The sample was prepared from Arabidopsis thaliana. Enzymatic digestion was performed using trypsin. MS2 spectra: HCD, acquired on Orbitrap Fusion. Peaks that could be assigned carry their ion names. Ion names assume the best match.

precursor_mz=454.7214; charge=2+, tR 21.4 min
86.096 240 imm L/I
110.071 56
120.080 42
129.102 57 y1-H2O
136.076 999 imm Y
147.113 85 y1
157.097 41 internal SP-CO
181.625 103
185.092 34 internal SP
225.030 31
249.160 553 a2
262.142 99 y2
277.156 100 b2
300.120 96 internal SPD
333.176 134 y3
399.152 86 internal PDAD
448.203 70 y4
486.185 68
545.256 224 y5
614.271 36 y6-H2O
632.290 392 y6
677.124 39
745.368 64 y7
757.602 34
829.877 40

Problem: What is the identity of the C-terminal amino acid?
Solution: K = lysine.

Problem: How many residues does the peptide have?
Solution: 8 residues in total.

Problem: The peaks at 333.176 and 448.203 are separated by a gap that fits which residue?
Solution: Observed 115.027, residue mass 115.027, matched to aspartate (D).

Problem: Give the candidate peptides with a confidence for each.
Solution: YLSPDADK [0.99]

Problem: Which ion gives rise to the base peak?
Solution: Ion imm Y is the peak at m/z 136.076: the immonium ion of tyrosine.

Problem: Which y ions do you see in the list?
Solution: y1, y2, y3, y4, y5, y6 and y7.

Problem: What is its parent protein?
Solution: Ubiquitin C-terminal hydrolase 13 (UBP13, Q84WU2), residues 425 to 432; the same sequence is also encoded elsewhere (other genes: 3).